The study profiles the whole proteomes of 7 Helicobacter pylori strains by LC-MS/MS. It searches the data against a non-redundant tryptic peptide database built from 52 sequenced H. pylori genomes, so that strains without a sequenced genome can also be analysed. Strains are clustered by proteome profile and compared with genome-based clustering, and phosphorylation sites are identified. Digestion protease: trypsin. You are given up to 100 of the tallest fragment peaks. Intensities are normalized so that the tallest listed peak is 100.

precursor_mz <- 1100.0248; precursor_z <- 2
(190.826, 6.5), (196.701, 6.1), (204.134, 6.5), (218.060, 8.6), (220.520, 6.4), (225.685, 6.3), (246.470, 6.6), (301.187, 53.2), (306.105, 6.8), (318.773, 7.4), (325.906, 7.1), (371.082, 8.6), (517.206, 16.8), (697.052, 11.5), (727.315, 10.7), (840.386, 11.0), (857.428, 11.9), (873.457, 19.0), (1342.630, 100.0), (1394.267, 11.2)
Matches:
* C(+57.02)GLGELNIPENEPGSSIMPGK 90%
Modifications: carbamidomethylation on C1 | Monoisotopic mass: 2198.0348 Da | Error: +0.1 ppm | Cleavages seen: 6 of 20 | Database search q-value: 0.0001 | Protein match: Fumarate hydratase class II (fumC, O25883) | Protein positions: 303-323 | Residues whose order the peaks leave open: C1-G2, L3-E5, L6-I8, P9-E12, P13-M18, G20-K21
Fragment annotation:
y2 204.13
y3 301.19
y9 873.46
y13 1342.63
b2 218.06
b5 517.21
b8 857.43
b7-NH3 727.32
b8-NH3 840.39